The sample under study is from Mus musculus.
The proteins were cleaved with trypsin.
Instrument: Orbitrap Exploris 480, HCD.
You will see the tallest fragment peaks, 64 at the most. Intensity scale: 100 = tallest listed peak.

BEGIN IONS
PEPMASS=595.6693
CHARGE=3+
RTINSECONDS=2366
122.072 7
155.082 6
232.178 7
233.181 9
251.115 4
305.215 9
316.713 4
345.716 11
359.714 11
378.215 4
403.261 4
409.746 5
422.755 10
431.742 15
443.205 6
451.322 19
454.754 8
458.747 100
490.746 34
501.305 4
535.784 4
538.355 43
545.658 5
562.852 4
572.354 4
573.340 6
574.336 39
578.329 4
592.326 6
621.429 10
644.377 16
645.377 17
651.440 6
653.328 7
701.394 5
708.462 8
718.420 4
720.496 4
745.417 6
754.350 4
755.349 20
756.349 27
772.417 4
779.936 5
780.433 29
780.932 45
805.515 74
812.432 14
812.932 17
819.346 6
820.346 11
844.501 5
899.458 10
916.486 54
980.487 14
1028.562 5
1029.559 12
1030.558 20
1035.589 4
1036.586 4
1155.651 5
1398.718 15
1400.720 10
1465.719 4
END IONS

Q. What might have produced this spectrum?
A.
* [TMTpro]-RQEM[Oxidation]DPGLSK[TMTpro]: secure

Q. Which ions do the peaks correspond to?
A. y5 805.52 | b5-CH4SO 916.49 | y2 538.36 | precursor-CH4SO 3+ 574.34 | b5 2+ 490.75 | y1 451.32 | b5 980.49 | b3 2+ 359.71 | tag ion 305.22 | y4 708.46 | y3 651.44 | b3-NH3 701.39 | b3 718.42 | y5 2+ 403.26 | b2-NH3 572.35